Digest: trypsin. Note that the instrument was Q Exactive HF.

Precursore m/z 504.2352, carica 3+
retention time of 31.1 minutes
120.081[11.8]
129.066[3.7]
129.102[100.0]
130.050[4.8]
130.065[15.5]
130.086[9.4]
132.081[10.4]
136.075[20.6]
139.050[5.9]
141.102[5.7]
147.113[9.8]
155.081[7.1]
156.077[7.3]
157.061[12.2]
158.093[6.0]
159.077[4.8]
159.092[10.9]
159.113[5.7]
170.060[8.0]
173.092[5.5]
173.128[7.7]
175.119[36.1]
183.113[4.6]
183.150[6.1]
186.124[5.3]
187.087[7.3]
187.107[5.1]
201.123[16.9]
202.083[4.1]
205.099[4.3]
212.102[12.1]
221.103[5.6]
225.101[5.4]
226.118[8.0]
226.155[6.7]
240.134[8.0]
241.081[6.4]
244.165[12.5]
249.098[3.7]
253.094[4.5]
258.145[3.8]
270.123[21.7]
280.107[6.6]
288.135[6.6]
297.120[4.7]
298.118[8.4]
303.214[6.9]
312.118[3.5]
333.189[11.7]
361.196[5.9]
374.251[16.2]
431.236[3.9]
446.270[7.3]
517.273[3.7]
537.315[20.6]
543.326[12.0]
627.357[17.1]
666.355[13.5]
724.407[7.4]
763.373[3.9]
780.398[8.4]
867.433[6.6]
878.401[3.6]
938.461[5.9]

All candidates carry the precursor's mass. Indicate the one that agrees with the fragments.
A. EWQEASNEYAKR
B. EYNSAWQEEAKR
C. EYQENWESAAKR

A; EWQEASNEYAKR.

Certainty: high
Assigned peaks:
- 136.075: imm. Y
- 158.093: y(1)-NH3+
- 159.092: imm. W
- 175.119: y(1)+
- 288.135: a(2)+
- 298.118: b(2)-H2O+
- 303.214: y(2)+
- 374.251: y(3)+
- 537.315: y(4)+
- 666.355: y(5)+
- 763.373: y(6)-NH3+
- 780.398: y(6)+
- 867.433: y(7)+
- 938.461: y(8)+